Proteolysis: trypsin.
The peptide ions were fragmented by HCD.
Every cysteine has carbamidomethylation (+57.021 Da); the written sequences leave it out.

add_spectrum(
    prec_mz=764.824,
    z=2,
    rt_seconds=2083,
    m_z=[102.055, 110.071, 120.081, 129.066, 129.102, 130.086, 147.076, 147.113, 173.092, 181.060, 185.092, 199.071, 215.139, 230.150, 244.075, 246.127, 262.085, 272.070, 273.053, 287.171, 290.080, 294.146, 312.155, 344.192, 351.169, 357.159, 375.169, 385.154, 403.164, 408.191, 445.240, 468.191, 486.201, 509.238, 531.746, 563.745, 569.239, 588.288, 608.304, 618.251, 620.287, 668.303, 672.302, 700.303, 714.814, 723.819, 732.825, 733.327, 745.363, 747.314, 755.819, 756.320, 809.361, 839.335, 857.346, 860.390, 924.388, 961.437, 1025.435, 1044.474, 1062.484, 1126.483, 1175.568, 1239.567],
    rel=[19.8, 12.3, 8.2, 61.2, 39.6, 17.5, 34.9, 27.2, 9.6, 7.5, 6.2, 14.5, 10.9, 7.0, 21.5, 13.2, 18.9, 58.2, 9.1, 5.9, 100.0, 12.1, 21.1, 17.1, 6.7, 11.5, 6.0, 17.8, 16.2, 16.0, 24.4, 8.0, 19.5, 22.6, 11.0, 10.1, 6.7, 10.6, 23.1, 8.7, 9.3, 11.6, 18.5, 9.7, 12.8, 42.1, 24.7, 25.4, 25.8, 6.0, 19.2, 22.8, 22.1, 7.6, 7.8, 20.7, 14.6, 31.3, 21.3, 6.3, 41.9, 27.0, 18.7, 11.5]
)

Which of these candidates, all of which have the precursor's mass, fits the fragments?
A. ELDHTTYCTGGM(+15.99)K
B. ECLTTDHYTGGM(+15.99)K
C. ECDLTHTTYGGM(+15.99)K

B - ECLTTDHYTGGM(+15.99)K. Per candidate, the matched b and y ions number 8 for A, 18 for B and 11 for C.

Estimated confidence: firm, 99%
Ions assigned: 102.055 (a1) | 110.071 (imm(H)) | 129.102 (y1-H2O) | 130.086 (y1-NH3) | 147.113 (y1) | 215.139 (int. LT) | 230.150 (y2-CH4SO) | 262.085 (a2) | 272.070 (b2-H2O) | 287.171 (y3-CH4SO) | 290.080 (b2) | 294.146 (y2) | 344.192 (y4-CH4SO) | 351.169 (y3) | 375.169 (a3) | 385.154 (b3-H2O) | 403.164 (b3) | 408.191 (y4) | 445.240 (y5-CH4SO) | 486.201 (b4-H2O) | 509.238 (y5) | 531.746 (y10-CH4SO++) | 563.745 (y10++) | 588.288 (y11-CH4SO++) | 608.304 (y6-CH4SO) | 618.251 (b11++) | 620.287 (y11++) | 668.303 (y12-CH4SO++) | 672.302 (y6) | 700.303 (y12++) | 732.825 (precursor-CH4SO++) | 733.327 (precursor-CH4SO++ isotope) | 745.363 (y7-CH4SO) | 755.819 (precursor-H2O++) | 756.320 (precursor-H2O++ isotope) | 809.361 (y7) | 839.335 (b7-H2O) | 857.346 (b7) | 860.390 (y8-CH4SO) | 924.388 (y8) | 961.437 (y9-CH4SO) | 1025.435 (y9) | 1062.484 (y10-CH4SO) | 1126.483 (y10) | 1175.568 (y11-CH4SO) | 1239.567 (y11)